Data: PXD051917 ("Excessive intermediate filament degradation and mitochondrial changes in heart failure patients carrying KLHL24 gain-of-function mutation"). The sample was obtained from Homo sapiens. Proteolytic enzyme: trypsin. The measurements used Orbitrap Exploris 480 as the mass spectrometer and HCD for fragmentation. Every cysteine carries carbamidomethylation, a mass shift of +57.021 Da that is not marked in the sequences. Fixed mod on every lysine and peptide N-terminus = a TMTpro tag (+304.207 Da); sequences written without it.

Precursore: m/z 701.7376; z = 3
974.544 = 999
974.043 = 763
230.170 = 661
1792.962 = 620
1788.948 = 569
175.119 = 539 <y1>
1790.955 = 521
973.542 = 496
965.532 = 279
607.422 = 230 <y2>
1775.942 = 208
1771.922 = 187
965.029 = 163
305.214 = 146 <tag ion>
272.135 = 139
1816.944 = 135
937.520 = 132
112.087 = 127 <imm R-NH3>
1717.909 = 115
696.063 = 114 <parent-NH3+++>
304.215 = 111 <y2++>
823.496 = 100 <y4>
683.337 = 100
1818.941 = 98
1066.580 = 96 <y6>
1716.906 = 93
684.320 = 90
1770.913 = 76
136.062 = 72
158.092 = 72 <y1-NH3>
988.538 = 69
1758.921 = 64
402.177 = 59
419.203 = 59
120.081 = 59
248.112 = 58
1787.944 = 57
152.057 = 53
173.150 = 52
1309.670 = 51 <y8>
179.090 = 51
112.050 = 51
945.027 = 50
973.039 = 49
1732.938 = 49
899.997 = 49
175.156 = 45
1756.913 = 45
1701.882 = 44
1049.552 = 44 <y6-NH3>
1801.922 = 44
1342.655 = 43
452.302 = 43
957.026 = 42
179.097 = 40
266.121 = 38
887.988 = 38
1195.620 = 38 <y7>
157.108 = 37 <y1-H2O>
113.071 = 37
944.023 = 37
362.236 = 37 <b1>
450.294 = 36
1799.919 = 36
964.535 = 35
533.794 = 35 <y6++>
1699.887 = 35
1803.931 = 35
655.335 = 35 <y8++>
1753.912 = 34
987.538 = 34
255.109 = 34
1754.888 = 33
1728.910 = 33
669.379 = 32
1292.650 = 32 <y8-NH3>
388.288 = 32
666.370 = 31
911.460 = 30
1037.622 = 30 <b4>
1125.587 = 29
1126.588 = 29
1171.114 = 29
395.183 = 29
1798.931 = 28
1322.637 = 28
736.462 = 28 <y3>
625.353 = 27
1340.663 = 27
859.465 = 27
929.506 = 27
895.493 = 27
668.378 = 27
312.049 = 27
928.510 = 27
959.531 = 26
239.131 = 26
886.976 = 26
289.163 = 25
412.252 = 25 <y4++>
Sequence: GKNENESEKR
Assignment confidence: very strong
Calculated mass: 2102.1902 Da | Backbone bonds with an ion: 8 of 9 | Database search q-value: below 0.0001 | Stretches of unproven order: N5-E6